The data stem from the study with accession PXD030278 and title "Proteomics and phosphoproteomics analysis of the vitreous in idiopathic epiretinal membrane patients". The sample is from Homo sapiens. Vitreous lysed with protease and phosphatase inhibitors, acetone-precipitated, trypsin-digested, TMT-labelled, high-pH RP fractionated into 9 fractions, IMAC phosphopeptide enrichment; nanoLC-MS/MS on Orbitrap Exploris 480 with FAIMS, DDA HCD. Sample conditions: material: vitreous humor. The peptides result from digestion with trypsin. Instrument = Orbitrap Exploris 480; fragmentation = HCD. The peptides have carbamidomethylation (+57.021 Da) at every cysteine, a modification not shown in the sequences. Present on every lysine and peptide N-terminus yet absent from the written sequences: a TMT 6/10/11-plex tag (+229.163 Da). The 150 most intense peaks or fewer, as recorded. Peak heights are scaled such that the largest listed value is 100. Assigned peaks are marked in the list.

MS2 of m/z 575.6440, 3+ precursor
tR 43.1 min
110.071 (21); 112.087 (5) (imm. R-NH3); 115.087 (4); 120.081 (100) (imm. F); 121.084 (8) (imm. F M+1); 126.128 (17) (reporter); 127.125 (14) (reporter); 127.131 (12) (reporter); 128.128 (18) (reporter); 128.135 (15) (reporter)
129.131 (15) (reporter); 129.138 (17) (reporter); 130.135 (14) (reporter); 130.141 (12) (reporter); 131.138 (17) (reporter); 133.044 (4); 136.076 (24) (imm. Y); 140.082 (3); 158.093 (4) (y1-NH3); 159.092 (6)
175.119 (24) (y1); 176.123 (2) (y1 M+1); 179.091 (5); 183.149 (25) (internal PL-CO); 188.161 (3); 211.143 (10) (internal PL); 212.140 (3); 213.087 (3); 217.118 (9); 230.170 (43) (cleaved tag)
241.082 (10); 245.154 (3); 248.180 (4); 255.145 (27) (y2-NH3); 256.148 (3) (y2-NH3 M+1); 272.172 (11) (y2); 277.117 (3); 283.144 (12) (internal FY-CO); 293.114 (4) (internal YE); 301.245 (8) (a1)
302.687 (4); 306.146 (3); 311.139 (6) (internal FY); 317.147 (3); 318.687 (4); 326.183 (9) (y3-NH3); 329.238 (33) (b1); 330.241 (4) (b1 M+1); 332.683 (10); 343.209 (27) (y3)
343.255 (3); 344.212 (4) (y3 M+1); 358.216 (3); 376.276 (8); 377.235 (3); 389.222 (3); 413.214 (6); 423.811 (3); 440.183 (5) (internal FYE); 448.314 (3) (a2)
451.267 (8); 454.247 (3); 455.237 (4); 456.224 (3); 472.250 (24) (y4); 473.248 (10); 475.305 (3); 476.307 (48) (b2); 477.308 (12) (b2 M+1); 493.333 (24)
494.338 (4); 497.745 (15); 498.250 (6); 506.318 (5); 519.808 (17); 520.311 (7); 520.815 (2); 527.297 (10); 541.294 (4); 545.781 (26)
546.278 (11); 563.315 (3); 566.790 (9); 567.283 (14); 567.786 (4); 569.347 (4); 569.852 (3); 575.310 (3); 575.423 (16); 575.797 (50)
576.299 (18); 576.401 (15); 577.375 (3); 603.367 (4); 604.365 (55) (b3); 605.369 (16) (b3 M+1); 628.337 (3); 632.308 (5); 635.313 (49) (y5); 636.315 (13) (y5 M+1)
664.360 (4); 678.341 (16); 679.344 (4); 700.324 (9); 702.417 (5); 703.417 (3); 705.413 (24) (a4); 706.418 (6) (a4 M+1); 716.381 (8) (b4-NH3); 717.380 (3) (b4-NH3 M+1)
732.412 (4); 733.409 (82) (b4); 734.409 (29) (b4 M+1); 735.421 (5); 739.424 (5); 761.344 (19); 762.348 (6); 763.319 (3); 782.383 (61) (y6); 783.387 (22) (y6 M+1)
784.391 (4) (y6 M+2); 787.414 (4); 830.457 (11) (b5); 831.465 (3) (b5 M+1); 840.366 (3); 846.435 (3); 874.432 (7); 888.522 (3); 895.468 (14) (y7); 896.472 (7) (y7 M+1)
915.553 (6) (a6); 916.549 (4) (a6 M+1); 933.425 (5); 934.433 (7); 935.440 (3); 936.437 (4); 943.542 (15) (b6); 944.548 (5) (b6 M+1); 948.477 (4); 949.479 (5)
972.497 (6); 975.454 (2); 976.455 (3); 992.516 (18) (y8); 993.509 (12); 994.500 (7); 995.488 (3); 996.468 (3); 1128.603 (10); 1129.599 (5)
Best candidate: VFQEPLFYEAPR (high, 99%)
Modified residues: only the fixed ones
Theoretical neutral mass: 1723.9136 Da
Mass error: -2.0 ppm
Intensity explained: 63%
Backbone bonds with an ion: 11 of 11